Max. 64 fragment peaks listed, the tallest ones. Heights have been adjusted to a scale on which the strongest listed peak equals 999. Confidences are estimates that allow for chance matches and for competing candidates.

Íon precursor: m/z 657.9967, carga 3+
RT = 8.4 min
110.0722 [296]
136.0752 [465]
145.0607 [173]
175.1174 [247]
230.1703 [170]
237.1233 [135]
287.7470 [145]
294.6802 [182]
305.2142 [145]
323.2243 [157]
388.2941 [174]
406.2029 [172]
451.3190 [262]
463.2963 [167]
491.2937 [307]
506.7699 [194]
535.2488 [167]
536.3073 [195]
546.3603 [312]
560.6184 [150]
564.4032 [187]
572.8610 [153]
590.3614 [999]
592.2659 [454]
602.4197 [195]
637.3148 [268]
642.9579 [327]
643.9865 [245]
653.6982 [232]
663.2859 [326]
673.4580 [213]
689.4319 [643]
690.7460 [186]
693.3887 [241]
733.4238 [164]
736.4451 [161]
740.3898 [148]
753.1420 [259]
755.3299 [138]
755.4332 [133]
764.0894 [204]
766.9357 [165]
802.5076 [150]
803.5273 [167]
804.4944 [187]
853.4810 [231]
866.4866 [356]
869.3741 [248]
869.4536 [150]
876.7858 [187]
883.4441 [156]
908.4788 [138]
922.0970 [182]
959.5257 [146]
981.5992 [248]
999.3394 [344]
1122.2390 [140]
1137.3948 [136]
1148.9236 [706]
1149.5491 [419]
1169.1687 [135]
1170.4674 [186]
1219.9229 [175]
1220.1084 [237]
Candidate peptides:
1. [+304.2071]-WVVIGDENYGEGSSR | secure
Theoretical neutral mass: 1970.9659 Da
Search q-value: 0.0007
Protein: Aconitate hydratase, mitochondrial (ACO2, Q99798)
Protein's organism: Homo sapiens
Observed mass: 1970.968 Da
Interpreted peaks:
110.0722 [296] unknown
136.0752 [465] immonium Y
145.0607 [173] unknown
175.1174 [247] y1+
230.1703 [170] unknown
237.1233 [135] unknown
287.7470 [145] unknown
294.6802 [182] unknown
305.2142 [145] intact tag
323.2243 [157] unknown
388.2941 [174] unknown
406.2029 [172] y4+
451.3190 [262] unknown
463.2963 [167] a1+
491.2937 [307] b1+
506.7699 [194] unknown
535.2488 [167] y5+
536.3073 [195] unknown
546.3603 [312] unknown
560.6184 [150] unknown
564.4032 [187] unknown
572.8610 [153] unknown
590.3614 [999] b2+
592.2659 [454] y6+
602.4197 [195] unknown
637.3148 [268] unknown
642.9579 [327] unknown
643.9865 [245] unknown
653.6982 [232] unknown
663.2859 [326] unknown
673.4580 [213] unknown
689.4319 [643] b3+
690.7460 [186] unknown
693.3887 [241] unknown
733.4238 [164] unknown
736.4451 [161] unknown
740.3898 [148] unknown
753.1420 [259] unknown
755.3299 [138] y7+
755.4332 [133] unknown
764.0894 [204] unknown
766.9357 [165] unknown
802.5076 [150] b4+
803.5273 [167] unknown
804.4944 [187] unknown
853.4810 [231] unknown
866.4866 [356] unknown
869.3741 [248] y8+
869.4536 [150] unknown
876.7858 [187] unknown
883.4441 [156] unknown
908.4788 [138] unknown
922.0970 [182] unknown
959.5257 [146] unknown
981.5992 [248] unknown
999.3394 [344] unknown
1122.2390 [140] unknown
1137.3948 [136] unknown
1148.9236 [706] unknown
1149.5491 [419] unknown
1169.1687 [135] unknown
1170.4674 [186] y11+
1219.9229 [175] unknown
1220.1084 [237] unknown

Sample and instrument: Taxon: Homo sapiens. Recorded for this sample: run type: fraction series; material: spinal cord tissue; extract: high-pH reversed-phase peptide fraction; fraction: 23. The protein sample was treated with trypsin for digestion. Fragmentation by HCD; spectra measured on Orbitrap Astral.